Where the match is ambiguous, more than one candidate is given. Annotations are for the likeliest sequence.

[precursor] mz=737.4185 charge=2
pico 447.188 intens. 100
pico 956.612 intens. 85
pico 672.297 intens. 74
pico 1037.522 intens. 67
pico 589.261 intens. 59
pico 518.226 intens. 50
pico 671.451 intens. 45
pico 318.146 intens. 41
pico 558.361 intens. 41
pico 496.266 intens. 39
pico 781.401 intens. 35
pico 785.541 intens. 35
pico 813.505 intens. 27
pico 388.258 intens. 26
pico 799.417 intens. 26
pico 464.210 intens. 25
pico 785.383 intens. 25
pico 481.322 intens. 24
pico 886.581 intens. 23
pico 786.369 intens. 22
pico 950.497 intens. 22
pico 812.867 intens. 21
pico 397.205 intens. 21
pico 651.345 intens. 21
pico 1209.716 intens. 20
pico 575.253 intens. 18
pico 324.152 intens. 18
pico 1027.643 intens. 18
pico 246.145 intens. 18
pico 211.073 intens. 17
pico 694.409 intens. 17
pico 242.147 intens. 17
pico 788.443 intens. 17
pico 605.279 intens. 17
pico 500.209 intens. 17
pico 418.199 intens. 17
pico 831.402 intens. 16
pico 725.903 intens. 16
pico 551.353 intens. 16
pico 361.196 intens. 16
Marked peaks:
- y3 +LQK, 388.26
- y5 +GL, 558.36
- y6 +I, 671.45
- y9 +ATL, 956.61
- y10 +A, 1027.64
- b3 +(+26)-SGF, 318.15
- b4 +E, 447.19
- b5 +A, 518.23
- b6 +A, 589.26
- b5-H2O, 500.21
- b7-H2O, 672.30
- b8-H2O, 785.38
Rank 1: (+26)-SGFEAATLIGLLQK
ID confidence: 90%
Could also be: none
Precursor mass error: -1.0 ppm | Bond coverage: 7 of 13

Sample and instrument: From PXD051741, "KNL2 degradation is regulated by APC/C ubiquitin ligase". The analysed material came from Arabidopsis thaliana. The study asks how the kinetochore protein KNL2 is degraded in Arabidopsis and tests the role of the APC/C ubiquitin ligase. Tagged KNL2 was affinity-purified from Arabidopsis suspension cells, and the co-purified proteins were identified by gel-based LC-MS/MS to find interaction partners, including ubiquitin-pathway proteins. The sample: extract: IgG bead affinity purification, in-gel tryptic digest. Protein cleavage by trypsin. The instrument was maXis.